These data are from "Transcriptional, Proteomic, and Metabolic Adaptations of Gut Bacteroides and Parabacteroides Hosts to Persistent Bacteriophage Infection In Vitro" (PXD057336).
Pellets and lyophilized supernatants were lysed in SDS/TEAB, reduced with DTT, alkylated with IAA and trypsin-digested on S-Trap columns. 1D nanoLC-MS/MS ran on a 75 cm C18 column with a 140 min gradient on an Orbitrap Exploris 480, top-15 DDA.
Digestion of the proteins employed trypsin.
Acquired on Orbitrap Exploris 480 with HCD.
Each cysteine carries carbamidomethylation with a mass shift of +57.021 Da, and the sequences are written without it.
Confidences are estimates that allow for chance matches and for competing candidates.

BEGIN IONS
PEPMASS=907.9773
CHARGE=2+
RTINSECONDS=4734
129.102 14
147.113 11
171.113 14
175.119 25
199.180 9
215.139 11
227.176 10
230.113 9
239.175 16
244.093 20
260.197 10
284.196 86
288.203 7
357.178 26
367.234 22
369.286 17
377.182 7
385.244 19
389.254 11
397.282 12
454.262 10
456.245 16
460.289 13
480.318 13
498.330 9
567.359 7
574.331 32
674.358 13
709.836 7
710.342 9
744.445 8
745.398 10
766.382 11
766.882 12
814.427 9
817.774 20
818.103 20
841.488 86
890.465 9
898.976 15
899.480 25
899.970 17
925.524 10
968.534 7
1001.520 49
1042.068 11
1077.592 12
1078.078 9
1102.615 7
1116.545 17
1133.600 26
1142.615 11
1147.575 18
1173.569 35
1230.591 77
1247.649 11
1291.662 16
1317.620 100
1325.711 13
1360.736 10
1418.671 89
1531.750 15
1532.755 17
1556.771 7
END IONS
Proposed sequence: IGILTSGGDCPGINATIR - 99%
PTMs: only the fixed ones
Formula: C76H131N23O26S
Monoisotopic mass: 1813.9356 Da
Precursor mass error: +2.4 ppm
Bond coverage: 14 of 17
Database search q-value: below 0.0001
Precursor neutral mass: 1813.940 Da
Assignments:
171.113,b2
175.119,y1
199.180,int(IL-CO)
215.139,int(LT)
227.176,int(IL)
284.196,b3
288.203,y2
369.286,a4
385.244,int(GILT)
389.254,y3
397.282,b4
460.289,y4
480.318,b5-H2O
498.330,b5
574.331,y5
709.836,y14++
710.342,y14++ isotope
766.382,y15++
766.882,y15++ isotope
814.427,b9
841.488,y8
898.976,precursor-H2O++
899.480,precursor-H2O++ isotope
1001.520,y9
1116.545,y10
1173.569,y11
1230.591,y12
1317.620,y13
1418.671,y14
1531.750,y15
1532.755,y15 isotope